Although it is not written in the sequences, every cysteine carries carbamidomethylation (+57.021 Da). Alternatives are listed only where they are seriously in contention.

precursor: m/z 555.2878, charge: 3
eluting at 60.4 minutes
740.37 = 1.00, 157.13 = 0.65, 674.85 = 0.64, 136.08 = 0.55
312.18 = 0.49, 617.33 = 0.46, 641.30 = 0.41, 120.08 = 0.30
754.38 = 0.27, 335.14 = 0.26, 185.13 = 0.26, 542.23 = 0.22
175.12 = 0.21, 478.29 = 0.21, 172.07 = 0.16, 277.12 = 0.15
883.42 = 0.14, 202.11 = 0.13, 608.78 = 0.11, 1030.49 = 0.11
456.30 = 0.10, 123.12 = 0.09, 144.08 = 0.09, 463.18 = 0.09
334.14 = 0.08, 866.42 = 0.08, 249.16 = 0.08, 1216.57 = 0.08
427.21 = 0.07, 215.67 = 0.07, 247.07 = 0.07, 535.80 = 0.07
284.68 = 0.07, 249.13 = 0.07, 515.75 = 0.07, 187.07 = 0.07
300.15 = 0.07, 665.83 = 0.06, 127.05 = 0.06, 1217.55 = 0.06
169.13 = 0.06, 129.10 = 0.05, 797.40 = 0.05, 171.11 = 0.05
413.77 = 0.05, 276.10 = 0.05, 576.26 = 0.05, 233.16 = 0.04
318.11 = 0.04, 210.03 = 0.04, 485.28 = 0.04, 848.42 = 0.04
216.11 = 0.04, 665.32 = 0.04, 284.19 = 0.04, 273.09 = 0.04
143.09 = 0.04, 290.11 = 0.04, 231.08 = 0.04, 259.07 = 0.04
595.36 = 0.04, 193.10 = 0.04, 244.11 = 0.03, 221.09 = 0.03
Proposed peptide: ALMDYDETLRPALR (confidence 0.99)
Mods: none
Error: +1.0 ppm
Intensity explained: 47%
Bonds covered: 8 of 13
Precursor neutral mass: 1662.842 Da
Order not fixed by the main ion series: A1-L2, T8-R10, P11-L13
Fragment assignments: [(136.08, "Y immonium"), (157.13, "a2+"), (175.12, "y1+"), (185.13, "b2+"), (247.07, "int MD"), (413.77, "y7++"), (456.30, "y4+"), (478.29, "y8++"), (535.80, "y9++"), (595.36, "y5-NH3+"), (617.33, "y10++"), (674.85, "y11++"), (740.37, "y12++")]

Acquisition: Protein digestion was performed with trypsin. The measurements used Q Exactive HF-X as the mass spectrometer and HCD for fragmentation.